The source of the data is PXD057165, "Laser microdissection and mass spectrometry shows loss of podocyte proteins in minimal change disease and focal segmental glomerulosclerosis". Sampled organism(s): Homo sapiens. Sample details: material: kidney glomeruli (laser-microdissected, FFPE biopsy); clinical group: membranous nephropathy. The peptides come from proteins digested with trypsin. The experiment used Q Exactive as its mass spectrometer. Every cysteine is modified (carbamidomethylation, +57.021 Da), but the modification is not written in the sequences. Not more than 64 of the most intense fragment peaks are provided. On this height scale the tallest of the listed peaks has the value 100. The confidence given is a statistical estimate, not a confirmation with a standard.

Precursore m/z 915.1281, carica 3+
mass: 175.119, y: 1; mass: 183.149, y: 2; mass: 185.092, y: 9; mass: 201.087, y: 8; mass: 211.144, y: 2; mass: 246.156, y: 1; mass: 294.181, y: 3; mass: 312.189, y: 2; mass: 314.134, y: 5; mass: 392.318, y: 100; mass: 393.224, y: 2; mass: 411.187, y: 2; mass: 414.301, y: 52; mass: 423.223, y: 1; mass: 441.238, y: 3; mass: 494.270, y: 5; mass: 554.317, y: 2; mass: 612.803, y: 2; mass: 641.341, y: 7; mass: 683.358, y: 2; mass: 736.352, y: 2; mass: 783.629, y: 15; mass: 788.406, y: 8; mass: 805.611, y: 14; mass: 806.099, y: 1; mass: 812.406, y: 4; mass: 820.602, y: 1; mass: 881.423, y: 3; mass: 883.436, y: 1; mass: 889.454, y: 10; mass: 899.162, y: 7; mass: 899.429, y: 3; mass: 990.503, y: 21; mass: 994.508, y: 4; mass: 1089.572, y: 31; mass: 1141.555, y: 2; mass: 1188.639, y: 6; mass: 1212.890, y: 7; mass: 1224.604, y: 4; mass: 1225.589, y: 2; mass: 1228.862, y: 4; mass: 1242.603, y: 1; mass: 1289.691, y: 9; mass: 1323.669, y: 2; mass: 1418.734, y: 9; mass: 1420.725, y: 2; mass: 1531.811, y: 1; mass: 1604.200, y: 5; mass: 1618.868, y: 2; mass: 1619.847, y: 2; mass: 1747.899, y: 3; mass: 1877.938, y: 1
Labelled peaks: 1089.572 [y9]; 990.503 [y8]; 889.454 [y7]; 185.092 [b2]; 1289.691 [y11]; 1418.734 [y12]; 788.406 [y6]; 641.341 [y5]; 1188.639 [y10]; 314.134 [b3]; 494.270 [y4]; 294.181 [int. PLT-H2O]; 1747.899 [y15]; 683.358 [int. PLTELE]; 312.189 [int. PLT]; 554.317 [int. PLTEL]; 736.352 [b7-H2O]; 393.224 [y3]; 411.187 [b4]; 175.119 [y1]; 1531.811 [y13]; 246.156 [y2]
Sequences that fit:
  (+42.01)-AAEPLTELEESIETVVTTFFTFAR, probability 99%
Molecular formula: C125H191N27O42; Calculated monoisotopic mass: 2742.3640 Da; Precursor error: -0.6 ppm; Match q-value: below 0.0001; Observed mass: 2742.362 Da